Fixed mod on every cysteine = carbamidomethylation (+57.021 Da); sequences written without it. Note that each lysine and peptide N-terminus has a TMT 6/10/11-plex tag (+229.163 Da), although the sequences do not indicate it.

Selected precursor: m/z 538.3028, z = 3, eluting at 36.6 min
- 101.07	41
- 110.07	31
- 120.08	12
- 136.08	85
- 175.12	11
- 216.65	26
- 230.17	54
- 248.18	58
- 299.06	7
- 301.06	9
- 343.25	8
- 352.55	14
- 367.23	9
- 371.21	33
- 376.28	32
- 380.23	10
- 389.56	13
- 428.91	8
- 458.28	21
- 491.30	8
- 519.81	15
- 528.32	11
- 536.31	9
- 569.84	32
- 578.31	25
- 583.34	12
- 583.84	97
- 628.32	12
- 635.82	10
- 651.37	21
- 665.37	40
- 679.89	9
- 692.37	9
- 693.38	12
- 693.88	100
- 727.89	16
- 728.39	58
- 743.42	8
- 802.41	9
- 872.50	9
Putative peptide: not identified

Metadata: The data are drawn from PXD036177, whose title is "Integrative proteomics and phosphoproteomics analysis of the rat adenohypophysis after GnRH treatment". Origin (species): Rattus norvegicus. Sample conditions: material: adenohypophysis; multiplexed conditions: negative control and GnRH (gonadorelin) treated. Cleaved with trypsin. Spectra were acquired by HCD fragmentation; the instrument was Q Exactive HF.